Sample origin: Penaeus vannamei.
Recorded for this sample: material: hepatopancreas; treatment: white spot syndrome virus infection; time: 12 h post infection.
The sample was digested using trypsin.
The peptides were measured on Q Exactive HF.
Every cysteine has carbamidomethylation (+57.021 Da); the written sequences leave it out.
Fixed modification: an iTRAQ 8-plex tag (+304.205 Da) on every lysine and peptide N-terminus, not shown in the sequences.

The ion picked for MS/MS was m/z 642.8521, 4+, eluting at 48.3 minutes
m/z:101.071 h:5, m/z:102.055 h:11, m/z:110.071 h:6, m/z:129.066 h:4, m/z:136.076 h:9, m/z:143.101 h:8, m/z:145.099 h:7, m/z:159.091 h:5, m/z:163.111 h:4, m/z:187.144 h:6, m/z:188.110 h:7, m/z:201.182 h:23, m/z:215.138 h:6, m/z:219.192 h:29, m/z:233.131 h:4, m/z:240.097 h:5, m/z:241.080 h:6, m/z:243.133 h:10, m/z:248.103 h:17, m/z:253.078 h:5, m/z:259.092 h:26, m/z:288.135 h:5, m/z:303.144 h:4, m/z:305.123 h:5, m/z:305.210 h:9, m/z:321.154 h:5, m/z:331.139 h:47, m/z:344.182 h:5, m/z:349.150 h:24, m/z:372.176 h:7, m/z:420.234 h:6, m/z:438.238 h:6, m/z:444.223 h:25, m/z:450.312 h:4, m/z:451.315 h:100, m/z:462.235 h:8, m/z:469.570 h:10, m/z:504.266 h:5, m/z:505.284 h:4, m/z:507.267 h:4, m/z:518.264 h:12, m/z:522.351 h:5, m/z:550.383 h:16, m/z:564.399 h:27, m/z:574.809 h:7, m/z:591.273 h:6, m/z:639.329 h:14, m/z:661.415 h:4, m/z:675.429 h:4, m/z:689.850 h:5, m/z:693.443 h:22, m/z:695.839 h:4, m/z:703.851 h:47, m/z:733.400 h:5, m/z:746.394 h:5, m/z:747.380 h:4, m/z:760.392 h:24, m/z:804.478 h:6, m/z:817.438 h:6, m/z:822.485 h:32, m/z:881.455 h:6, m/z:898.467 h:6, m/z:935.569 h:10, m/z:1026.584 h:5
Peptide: HNDINHLEELLEEQVK
Estimated confidence: 99%
Also possible: none
Chemical formula: C98[13C]14H182N30[15N]2O36 | Theoretical neutral mass: 2567.3805 Da | Share of listed intensity explained: 37% | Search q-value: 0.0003 | Protein match: Serine palmitoyltransferase 1 (C7M84_023997, A0A423U2A2) | Taxon: Penaeus vannamei | Precursor neutral mass: 2567.379 Da | Order taken from the database: H1-N5, L11-E12, E13-Q14
Peaks accounted for:
451.315 y1+ +K
550.383 y2+ +V
898.467 b5+
518.264 b6++ +H
574.809 b7++ +L
639.329 b8++ +E
703.851 b9++ +E
469.570 b9+++
760.392 b10++ +L
507.267 b10+++
881.455 b12++ +LE
661.415 y3-NH3+
372.176 int. LEE
101.071 Q immonium
102.055 E immonium
110.071 H immonium
305.210 intact tag